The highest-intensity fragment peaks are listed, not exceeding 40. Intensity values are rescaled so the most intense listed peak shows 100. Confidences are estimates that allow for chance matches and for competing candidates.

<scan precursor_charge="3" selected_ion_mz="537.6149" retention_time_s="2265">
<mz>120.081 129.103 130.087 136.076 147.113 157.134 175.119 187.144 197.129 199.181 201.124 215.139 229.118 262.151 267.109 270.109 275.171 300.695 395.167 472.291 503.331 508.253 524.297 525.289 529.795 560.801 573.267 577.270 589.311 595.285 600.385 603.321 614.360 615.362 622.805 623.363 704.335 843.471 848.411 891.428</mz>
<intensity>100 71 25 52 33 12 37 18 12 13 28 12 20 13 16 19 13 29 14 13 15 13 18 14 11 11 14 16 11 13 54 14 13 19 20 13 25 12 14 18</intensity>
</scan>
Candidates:
1. EHQISPGDFPSLRK (very high)
Chemical formula: C71H111N21O22
Mass error: +1.0 ppm
Bond coverage: 7 of 13
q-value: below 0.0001
Protein: EH domain-containing protein 1 (EHD1, Q9H4M9)
Protein's organism: Homo sapiens
Fragment annotation:
- 120.08: imm F
- 129.10: y1-H2O
- 130.09: y1-NH3
- 147.11: y1
- 267.11: b2
- 270.11: int PGD
- 300.70: y5(2+)
- 395.17: b3
- 503.33: y4
- 508.25: b4
- 577.27: b5-H2O
- 595.29: b5
- 600.39: y5

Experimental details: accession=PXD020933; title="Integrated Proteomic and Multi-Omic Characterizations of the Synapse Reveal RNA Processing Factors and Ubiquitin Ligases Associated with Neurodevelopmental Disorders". The study's record names Homo sapiens and Mus musculus. Digestion protease: trypsin. Mass spectrometer: Q Exactive. Fragmentation method: HCD.